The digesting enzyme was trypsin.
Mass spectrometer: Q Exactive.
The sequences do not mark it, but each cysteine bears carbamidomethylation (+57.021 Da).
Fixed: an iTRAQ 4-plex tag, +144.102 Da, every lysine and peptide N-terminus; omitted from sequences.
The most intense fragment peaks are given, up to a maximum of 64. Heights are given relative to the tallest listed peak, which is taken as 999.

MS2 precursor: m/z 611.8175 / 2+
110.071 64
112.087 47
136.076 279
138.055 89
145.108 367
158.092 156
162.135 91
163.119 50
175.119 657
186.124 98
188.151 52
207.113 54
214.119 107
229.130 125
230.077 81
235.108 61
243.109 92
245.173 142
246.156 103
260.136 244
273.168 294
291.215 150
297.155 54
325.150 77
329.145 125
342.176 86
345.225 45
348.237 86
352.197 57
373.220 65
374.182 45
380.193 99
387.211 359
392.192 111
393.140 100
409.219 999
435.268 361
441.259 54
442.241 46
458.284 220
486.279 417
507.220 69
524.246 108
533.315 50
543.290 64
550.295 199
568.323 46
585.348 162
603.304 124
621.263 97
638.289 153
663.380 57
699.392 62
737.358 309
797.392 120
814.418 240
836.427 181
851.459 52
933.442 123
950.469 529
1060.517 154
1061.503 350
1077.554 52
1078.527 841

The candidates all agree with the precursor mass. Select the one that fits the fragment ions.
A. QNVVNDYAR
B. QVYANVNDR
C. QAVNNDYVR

QNVVNDYAR, listed as A. b and y ions matched to peaks: 14 for A, 3 for B and 3 for C.

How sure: 99%
Identified fragments: 112.087 is R-NH3 immonium; 136.076 is Y immonium; 145.108 is cleaved tag; 158.092 is y1-NH3+; 175.119 is y1+; 186.124 is int(NV-CO); 207.113 is int(YA-CO); 214.119 is int(NV); 229.130 is y2-NH3+; 230.077 is int(ND); 235.108 is int(YA); 245.173 is a1+; 246.156 is y2+; 273.168 is b1+; 329.145 is int(VND); 387.211 is b2+; 392.192 is y3-NH3+; 393.140 is int(NDY); 409.219 is y3+; 458.284 is a3+; 486.279 is b3+; 507.220 is y4-NH3+; 524.246 is y4+; 568.323 is b4-NH3+; 585.348 is b4+; 603.304 is prec-NH3++; 621.263 is y5-NH3+; 638.289 is y5+; 699.392 is b5+; 737.358 is y6+; 797.392 is b6-NH3+; 814.418 is b6+; 836.427 is y7+; 933.442 is y8-NH3+; 950.469 is y8+